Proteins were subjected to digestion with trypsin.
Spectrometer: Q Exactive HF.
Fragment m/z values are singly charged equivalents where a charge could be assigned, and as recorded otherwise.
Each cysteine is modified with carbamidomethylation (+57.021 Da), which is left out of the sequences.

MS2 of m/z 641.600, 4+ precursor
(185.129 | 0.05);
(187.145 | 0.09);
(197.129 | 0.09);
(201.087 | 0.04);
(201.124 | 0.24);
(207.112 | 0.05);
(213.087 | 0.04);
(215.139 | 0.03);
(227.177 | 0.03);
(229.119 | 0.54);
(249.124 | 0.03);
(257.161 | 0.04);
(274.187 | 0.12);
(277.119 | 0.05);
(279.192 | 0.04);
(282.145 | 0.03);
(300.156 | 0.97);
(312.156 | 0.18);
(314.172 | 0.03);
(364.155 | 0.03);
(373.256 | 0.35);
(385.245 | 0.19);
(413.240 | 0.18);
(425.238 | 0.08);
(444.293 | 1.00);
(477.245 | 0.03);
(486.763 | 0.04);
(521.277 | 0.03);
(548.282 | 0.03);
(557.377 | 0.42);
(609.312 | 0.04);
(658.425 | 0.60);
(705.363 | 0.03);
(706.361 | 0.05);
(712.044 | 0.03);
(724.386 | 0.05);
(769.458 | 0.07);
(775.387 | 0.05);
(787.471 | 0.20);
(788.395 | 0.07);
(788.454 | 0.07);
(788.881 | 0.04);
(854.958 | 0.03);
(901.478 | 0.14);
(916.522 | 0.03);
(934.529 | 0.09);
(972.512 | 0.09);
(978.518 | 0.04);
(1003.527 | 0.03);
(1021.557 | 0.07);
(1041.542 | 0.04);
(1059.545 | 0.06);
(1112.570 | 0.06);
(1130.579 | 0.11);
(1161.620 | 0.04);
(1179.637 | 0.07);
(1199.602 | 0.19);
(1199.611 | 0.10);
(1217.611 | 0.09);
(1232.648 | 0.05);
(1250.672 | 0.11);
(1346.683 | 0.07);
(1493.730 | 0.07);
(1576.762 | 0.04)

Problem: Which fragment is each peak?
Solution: 274.187 (y2); 373.256 (y3); 444.293 (y4); 557.377 (y5); 279.192 (y5²⁺); 658.425 (y6); 787.471 (y7); 1179.637 (y11); 1250.672 (y12); 1232.648 (y23²⁺); 229.119 (b2); 300.156 (b3); 413.240 (b4); 724.386 (b7); 934.529 (b9); 257.161 (y2-NH3); 769.458 (y7-H2O); 1161.620 (y11-H2O); 854.958 (y16-H2O²⁺); 282.145 (b3-H2O); 916.522 (b9-H2O); 201.124 (a2); 385.245 (a4); 185.129 (int(AL)); 187.145 (int(TL-CO)); 197.129 (int(PV)); 201.087 (int(EA)); 215.139 (int(TL)); 249.124 (int(FE-CO)); 277.119 (int(FE)); 312.156 (int(PVD)); 314.172 (int(EAL)); 425.238 (int(LPVD)); 477.245 (int(LPEH)); 548.282 (int(PEHIA))

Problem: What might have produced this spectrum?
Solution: VEALPVDLPEHIASASFETLAVVR [confident]